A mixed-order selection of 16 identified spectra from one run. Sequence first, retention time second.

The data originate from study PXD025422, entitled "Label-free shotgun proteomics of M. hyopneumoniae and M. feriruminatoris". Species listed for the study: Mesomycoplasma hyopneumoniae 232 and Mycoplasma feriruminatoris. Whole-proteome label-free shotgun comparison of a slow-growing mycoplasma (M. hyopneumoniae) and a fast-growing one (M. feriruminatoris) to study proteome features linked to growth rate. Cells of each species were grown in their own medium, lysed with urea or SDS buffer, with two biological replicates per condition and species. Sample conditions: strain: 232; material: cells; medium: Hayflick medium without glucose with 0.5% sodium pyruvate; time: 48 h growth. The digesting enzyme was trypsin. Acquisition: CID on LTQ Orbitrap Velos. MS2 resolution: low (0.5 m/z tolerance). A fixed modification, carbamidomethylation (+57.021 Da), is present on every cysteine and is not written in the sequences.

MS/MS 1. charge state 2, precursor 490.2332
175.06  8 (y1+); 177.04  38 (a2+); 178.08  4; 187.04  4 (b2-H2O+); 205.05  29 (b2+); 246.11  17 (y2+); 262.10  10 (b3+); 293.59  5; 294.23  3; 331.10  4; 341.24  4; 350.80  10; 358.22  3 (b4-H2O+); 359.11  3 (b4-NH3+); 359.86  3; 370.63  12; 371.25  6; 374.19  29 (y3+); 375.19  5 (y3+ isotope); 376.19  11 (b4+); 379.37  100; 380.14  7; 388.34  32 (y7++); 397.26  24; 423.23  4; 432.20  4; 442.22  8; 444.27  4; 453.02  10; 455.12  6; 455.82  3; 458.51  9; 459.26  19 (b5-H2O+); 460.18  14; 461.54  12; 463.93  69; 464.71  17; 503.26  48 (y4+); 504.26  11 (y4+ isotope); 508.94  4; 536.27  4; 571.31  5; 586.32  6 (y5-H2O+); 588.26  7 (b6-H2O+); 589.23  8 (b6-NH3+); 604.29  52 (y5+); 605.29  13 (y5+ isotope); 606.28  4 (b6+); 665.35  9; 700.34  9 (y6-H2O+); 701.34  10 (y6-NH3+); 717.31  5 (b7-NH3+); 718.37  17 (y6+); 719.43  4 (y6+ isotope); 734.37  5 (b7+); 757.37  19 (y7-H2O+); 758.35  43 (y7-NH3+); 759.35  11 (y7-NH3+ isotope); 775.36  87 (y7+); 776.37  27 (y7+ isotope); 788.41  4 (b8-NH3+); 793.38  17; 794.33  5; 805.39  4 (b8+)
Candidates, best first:
#1 GFGNTEQAR	confident
Retention time: 24.2 min

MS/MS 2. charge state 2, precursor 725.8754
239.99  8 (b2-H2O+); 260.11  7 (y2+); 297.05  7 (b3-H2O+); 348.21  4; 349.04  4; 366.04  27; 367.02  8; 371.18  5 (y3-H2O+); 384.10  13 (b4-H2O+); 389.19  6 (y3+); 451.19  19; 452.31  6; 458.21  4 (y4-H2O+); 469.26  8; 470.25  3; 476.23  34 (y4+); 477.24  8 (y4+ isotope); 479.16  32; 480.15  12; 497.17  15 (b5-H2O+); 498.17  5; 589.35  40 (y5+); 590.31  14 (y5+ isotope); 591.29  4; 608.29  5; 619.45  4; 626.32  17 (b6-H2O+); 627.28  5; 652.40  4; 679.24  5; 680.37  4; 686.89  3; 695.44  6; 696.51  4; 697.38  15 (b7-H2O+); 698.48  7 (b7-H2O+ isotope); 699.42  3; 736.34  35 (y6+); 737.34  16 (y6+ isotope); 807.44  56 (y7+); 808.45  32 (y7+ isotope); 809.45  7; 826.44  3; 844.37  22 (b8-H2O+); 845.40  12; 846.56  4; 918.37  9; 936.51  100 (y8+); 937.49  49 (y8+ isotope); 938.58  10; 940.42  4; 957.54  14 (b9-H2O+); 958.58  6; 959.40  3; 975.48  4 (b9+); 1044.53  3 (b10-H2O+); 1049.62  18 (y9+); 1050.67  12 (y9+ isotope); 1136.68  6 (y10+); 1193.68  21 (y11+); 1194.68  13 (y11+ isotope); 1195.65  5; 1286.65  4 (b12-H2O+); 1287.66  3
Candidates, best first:
#1 EQGSIEAFLSEIK	confident
Retention time: 100.3 min

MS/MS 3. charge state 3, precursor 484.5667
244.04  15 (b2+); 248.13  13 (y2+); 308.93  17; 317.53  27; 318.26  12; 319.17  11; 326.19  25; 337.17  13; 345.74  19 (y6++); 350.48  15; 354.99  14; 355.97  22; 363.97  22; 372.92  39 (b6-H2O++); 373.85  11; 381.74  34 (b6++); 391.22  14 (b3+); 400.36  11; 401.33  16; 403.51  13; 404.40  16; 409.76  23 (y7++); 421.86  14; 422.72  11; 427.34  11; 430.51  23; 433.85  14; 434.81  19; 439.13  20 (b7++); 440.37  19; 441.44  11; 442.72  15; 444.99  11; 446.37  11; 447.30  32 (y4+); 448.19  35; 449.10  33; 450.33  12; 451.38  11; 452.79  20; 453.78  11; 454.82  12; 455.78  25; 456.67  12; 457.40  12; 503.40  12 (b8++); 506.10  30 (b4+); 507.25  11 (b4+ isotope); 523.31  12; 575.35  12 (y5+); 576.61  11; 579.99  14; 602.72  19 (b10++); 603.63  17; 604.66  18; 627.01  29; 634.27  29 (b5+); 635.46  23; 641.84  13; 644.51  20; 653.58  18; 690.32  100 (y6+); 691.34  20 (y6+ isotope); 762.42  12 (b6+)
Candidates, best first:
#1 SRFDQQDQQATK	confident
Retention time: 19.7 min

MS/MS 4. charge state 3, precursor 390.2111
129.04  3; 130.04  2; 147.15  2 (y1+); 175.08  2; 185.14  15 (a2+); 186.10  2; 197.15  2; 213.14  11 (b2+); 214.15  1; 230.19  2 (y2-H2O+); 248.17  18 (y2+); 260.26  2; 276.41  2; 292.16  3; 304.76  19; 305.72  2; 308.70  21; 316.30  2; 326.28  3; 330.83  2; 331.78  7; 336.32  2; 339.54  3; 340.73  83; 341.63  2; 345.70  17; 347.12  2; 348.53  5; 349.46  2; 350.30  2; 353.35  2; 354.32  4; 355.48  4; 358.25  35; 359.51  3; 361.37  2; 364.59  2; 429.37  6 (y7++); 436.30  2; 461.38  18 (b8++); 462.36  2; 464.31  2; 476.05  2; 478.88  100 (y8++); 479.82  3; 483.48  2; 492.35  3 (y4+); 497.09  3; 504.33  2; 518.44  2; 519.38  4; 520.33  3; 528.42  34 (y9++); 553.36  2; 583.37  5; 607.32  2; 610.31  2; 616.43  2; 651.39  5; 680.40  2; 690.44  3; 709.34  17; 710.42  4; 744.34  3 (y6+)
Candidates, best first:
#1 IVVIHDEDTK	confident
Retention time: 32.2 min

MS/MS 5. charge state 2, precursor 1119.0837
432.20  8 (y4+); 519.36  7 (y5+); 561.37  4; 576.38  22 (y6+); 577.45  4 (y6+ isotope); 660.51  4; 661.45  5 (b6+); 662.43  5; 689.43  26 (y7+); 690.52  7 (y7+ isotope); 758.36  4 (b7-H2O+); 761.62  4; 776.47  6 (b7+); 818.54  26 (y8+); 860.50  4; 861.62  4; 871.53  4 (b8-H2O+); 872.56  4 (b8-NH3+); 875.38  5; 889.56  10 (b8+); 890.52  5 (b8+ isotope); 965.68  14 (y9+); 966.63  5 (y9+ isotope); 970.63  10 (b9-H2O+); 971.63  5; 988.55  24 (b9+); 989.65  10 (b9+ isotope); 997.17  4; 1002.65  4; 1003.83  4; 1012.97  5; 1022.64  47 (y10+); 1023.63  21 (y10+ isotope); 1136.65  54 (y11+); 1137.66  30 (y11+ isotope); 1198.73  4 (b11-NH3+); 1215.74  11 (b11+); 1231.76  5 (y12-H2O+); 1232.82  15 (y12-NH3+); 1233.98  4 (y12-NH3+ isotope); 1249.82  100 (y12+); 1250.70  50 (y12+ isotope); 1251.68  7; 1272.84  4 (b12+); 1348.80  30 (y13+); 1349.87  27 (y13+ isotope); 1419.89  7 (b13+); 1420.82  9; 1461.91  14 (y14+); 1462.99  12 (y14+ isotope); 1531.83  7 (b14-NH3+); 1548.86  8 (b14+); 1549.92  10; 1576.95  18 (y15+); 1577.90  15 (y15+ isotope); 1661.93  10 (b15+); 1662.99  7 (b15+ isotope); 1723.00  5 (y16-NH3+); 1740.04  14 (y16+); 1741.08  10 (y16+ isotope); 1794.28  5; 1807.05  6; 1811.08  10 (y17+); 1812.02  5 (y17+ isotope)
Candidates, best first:
#1 VQAQAYDLVLNGFELGSGSIR	confident
Retention time: 103.4 min

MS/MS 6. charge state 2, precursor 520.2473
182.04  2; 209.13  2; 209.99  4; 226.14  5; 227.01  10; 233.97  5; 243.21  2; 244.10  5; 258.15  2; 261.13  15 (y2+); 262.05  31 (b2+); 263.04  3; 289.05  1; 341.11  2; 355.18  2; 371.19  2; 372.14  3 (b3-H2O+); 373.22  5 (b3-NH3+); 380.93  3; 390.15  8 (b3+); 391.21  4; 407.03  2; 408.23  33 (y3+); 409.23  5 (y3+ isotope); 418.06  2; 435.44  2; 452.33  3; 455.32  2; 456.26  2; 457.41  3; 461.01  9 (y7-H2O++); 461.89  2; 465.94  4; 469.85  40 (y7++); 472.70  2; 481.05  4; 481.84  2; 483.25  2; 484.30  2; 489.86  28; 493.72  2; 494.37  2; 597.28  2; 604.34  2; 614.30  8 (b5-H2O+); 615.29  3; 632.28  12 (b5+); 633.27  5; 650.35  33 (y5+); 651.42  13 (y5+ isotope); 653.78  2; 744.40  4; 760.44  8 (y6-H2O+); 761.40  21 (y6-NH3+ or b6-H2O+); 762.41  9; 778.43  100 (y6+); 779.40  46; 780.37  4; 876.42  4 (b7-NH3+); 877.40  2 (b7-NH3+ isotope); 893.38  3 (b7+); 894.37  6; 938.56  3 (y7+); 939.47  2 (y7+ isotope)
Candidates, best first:
#1 TCQELFNK	confident
Retention time: 41.3 min

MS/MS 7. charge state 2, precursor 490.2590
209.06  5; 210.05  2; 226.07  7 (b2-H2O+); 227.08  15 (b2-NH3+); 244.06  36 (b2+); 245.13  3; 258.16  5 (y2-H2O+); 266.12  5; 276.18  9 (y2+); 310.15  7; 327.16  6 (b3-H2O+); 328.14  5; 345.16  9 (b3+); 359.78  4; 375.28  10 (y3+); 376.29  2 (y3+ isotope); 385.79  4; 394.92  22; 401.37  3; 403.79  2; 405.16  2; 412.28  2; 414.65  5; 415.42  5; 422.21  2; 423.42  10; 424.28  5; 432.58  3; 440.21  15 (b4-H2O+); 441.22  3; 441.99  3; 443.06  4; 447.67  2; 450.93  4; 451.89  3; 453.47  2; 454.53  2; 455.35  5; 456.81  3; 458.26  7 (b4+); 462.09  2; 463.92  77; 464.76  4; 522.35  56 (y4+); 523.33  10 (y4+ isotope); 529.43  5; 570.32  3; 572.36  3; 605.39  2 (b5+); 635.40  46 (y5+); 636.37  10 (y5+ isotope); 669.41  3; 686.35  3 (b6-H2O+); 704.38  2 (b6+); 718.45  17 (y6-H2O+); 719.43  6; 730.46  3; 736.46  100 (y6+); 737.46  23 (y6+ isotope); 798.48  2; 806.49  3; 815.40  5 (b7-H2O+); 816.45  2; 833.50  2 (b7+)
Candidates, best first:
#1 DQTIFVEK	confident
Retention time: 49.7 min

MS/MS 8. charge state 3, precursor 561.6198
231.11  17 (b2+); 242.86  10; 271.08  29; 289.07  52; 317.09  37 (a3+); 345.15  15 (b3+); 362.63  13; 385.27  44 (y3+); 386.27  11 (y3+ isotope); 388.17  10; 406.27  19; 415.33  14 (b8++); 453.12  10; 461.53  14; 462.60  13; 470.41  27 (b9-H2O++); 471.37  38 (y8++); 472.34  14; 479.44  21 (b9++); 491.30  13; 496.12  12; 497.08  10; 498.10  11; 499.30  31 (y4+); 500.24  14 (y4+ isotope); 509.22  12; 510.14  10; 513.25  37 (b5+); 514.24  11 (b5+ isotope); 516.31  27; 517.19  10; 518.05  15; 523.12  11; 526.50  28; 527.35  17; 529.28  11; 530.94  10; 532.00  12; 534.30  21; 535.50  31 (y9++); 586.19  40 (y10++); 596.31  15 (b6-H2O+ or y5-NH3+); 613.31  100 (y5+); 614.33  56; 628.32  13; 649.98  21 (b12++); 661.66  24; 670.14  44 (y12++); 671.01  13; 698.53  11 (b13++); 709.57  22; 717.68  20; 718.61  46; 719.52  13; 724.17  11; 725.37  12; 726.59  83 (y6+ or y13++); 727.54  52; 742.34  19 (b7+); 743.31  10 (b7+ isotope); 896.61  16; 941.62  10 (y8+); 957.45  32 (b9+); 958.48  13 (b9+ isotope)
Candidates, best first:
#1 TENPATQSQINNPLR	confident
Retention time: 51.2 min

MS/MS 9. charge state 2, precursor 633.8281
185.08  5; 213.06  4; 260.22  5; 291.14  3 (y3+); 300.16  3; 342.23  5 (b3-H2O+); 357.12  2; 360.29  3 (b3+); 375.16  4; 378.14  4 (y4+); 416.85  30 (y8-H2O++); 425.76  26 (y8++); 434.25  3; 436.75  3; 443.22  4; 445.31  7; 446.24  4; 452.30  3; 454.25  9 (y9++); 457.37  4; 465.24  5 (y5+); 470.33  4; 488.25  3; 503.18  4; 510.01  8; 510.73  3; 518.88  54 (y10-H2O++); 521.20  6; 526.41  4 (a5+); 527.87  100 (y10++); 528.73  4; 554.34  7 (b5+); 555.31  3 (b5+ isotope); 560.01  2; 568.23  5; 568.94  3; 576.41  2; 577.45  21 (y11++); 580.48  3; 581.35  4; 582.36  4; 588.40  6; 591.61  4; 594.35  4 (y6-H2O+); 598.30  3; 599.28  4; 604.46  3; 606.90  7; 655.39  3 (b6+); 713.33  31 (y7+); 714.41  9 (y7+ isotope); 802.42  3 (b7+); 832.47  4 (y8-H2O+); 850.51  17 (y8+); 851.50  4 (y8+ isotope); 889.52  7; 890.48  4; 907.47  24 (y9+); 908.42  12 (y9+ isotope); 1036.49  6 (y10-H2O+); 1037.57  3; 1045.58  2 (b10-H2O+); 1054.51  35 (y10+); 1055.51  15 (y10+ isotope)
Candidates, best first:
#1 LVFGHTFSSSGK	confident
Retention time: 52.9 min

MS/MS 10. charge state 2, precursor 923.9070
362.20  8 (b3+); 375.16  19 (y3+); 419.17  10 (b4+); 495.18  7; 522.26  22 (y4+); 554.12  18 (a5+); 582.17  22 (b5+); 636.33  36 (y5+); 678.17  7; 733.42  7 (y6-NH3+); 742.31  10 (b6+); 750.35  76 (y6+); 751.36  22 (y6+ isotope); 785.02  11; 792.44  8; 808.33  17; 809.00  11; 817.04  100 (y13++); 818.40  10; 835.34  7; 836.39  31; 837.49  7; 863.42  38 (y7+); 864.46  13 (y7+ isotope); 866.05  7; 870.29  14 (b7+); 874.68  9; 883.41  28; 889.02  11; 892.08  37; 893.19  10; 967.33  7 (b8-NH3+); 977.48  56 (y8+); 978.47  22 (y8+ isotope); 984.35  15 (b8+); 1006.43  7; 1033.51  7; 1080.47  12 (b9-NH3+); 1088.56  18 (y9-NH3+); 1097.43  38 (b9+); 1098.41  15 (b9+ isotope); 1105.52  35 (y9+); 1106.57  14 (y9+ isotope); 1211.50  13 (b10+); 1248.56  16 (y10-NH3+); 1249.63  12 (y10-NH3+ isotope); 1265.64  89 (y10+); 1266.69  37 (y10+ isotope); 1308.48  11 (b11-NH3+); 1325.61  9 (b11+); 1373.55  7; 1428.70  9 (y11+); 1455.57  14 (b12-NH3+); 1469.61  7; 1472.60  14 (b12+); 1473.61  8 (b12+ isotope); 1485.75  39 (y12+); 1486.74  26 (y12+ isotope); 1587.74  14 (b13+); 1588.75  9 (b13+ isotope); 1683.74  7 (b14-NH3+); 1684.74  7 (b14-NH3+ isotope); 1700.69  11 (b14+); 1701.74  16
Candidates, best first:
#1 DVM(ox)GYCQNLNNFDIK	confident
Retention time: 72.8 min

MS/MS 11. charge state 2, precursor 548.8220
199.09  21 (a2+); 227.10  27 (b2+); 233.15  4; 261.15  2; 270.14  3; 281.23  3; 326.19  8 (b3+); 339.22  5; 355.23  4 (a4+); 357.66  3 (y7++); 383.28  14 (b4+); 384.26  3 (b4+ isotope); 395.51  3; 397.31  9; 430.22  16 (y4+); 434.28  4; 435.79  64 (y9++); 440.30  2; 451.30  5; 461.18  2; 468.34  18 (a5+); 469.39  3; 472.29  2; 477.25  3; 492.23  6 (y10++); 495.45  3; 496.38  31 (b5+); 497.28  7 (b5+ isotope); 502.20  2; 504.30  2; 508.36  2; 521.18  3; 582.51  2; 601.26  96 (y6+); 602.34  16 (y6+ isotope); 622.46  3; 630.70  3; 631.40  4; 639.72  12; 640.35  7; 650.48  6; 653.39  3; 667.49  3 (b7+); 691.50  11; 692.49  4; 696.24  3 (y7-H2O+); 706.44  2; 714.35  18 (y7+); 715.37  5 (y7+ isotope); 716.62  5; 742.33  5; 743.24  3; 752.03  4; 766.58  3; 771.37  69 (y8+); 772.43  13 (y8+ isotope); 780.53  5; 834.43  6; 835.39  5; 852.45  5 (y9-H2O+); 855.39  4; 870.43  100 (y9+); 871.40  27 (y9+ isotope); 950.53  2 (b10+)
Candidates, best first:
#1 LIVGLGNPGEK	confident
Retention time: 57.4 min

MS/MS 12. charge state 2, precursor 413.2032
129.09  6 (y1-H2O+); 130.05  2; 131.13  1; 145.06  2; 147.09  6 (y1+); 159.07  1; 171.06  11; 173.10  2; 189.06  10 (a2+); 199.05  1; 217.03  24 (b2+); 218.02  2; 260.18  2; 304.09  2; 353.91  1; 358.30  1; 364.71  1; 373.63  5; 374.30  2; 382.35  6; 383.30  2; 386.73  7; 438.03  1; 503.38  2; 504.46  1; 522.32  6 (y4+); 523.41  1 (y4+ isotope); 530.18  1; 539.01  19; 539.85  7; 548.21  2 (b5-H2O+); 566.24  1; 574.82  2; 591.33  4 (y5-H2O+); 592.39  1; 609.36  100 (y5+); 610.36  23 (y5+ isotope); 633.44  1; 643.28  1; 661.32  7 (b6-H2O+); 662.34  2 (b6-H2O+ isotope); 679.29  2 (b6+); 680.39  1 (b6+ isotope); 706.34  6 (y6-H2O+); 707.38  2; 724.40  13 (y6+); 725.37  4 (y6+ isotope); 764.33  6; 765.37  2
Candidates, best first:
#1 TDSDFIK	confident
Retention time: 38.6 min

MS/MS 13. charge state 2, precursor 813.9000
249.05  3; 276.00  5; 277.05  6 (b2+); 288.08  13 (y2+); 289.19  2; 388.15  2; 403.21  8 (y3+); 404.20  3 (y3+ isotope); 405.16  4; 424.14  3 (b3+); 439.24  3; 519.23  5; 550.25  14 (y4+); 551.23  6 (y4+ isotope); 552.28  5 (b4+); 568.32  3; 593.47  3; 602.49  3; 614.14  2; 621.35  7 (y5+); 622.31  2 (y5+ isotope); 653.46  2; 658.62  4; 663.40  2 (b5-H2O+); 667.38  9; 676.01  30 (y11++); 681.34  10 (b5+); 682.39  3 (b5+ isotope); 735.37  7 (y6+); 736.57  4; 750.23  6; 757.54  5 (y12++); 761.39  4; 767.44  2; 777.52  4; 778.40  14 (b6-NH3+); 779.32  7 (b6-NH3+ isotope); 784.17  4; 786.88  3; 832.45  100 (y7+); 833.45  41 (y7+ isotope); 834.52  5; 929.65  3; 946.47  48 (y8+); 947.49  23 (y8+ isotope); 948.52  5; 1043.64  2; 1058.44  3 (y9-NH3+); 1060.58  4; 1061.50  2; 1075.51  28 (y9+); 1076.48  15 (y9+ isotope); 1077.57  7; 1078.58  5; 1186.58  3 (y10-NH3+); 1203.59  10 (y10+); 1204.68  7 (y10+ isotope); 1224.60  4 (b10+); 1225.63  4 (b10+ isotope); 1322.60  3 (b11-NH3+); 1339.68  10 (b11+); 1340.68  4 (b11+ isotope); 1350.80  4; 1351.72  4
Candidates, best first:
#1 LYFQENPNAFDIR	confident
Retention time: 82.8 min

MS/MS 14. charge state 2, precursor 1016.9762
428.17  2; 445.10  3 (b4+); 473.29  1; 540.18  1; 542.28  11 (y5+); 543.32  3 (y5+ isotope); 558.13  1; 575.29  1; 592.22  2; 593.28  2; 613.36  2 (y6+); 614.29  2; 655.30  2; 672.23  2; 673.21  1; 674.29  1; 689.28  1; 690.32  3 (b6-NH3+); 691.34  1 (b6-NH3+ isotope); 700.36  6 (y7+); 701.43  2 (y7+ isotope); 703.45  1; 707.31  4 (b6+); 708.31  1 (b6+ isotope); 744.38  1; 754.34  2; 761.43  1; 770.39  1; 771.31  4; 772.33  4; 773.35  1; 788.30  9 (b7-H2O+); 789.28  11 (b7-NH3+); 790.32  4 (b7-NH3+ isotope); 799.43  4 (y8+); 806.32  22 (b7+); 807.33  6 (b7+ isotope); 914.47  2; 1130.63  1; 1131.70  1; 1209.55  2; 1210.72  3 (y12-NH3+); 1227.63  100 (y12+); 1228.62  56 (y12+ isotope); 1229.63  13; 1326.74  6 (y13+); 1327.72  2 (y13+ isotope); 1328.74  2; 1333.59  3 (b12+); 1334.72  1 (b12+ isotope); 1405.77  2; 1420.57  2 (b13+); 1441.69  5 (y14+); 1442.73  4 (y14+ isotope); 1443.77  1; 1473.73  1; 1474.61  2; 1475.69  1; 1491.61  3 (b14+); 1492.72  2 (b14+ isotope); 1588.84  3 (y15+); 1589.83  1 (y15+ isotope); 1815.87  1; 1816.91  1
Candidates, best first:
#1 NSDQFDVPESDVSAPNIAK	confident
Retention time: 67.1 min

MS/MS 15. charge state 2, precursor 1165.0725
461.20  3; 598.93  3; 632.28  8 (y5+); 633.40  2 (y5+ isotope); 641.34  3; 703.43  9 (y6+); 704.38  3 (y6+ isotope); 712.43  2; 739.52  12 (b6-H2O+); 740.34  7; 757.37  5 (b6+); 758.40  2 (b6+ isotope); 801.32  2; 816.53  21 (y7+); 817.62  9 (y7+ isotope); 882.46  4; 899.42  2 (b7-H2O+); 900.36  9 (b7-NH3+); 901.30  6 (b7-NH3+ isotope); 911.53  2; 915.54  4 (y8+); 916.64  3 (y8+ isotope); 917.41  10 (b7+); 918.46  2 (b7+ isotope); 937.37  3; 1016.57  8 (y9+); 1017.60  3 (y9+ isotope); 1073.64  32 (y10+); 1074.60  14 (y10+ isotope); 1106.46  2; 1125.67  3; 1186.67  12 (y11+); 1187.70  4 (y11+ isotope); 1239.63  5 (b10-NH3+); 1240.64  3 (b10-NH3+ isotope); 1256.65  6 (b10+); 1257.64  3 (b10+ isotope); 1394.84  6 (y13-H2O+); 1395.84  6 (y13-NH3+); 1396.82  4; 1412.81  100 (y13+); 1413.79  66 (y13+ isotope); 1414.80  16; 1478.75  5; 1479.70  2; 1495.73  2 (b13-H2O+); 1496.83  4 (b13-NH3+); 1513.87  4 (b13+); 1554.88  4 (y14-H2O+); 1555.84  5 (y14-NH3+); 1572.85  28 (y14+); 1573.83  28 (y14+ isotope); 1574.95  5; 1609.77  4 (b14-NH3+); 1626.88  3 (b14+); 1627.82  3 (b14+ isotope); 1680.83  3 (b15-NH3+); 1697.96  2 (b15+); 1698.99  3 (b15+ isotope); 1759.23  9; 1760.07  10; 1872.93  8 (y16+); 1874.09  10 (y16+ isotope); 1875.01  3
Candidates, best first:
#1 EVEVNWCPELGTVLANEELK	confident
Retention time: 100.0 min

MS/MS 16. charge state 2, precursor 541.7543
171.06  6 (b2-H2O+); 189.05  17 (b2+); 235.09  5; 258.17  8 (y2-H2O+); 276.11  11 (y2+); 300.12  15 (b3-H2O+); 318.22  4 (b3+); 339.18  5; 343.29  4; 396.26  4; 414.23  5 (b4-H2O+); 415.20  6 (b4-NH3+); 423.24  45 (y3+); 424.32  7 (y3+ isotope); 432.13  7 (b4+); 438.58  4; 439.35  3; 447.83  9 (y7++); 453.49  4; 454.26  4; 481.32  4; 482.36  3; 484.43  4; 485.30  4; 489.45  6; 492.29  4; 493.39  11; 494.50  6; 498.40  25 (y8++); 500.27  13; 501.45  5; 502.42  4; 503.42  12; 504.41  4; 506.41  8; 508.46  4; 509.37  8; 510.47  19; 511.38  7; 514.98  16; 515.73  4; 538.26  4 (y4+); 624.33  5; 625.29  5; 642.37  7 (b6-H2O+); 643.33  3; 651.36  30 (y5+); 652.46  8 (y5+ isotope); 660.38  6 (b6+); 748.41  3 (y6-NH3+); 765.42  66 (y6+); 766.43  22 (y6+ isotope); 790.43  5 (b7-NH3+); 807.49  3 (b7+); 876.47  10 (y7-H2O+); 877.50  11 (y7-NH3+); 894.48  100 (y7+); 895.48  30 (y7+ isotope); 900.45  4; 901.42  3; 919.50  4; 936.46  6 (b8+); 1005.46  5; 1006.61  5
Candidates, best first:
#1 STENLDFEK	confident
Retention time: 45.8 min